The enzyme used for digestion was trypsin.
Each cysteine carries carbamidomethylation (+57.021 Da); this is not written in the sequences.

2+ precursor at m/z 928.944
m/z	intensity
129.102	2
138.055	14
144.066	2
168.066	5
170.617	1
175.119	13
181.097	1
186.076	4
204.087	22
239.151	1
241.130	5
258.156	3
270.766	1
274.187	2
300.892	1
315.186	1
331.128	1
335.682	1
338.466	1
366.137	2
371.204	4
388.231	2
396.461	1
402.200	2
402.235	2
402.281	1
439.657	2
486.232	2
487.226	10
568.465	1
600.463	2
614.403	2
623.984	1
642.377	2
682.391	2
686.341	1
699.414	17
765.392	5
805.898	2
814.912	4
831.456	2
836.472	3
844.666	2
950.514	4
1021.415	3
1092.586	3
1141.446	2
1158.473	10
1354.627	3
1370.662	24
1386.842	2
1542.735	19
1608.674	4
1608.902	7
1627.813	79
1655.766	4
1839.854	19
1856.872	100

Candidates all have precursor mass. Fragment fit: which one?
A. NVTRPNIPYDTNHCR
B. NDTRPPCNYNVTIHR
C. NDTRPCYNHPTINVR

Final answer: C, NDTRPCYNHPTINVR. Totals of matched b and y ions: 2 for A, 5 for B and 12 for C.

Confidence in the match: high
Annotation:
  175.119 y1
  274.187 y2
  388.231 y3
  699.414 y6
  836.472 y7
  950.514 y8
  1370.662 y11
  1627.813 y13
  331.128 b3
  487.226 b4
  1021.415 b8
  1158.473 b9
  371.204 y3-NH3
  682.391 y6-NH3
  805.898 y13-NH3^2+
  1141.446 b9-NH3
  1856.872 precursor
  258.156 int(TR)